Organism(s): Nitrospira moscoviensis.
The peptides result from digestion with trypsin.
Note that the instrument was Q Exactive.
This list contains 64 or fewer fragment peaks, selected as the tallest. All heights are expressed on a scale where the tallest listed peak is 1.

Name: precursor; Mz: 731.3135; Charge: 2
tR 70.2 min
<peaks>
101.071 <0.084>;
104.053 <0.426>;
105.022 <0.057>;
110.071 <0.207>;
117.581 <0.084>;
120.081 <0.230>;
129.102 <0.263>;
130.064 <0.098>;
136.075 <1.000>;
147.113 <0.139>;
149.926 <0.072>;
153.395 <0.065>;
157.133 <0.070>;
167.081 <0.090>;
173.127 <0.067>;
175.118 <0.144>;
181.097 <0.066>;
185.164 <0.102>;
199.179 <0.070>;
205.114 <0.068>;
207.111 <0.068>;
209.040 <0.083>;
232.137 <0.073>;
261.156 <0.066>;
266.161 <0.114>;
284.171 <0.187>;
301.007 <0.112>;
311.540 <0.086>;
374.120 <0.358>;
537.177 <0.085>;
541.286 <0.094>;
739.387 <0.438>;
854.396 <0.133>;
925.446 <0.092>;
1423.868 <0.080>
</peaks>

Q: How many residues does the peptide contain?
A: It has 12 residues.

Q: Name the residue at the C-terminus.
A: K = lysine.

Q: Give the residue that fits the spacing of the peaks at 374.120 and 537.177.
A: The peaks are 163.057 apart, matching tyrosine (Y) with residue mass 163.063.

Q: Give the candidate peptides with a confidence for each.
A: (pyro)-QMMYADPTAWHK
Estimated probability: 0.99

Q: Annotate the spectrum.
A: 101.071 [imm Q] | 104.053 [imm M] | 110.071 [imm H] | 129.102 [y1-H2O] | 136.075 [imm Y] | 147.113 [y1] | 266.161 [y2-H2O] | 284.171 [y2] | 374.120 [b3] | 537.177 [b4] | 541.286 [y4] | 739.387 [y6] | 925.446 [y8]

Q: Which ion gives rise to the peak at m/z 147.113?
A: The signal at m/z 147.113 corresponds to y1, namely the last residue (K), charge 1+.

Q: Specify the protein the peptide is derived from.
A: Uroporphyrinogen decarboxylase (hemE, A0A0K2G989), residues 163 to 174.

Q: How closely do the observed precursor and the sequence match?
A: The computed m/z is 731.3181; the error is therefore -6.3 ppm.

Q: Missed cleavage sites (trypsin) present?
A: No site was missed.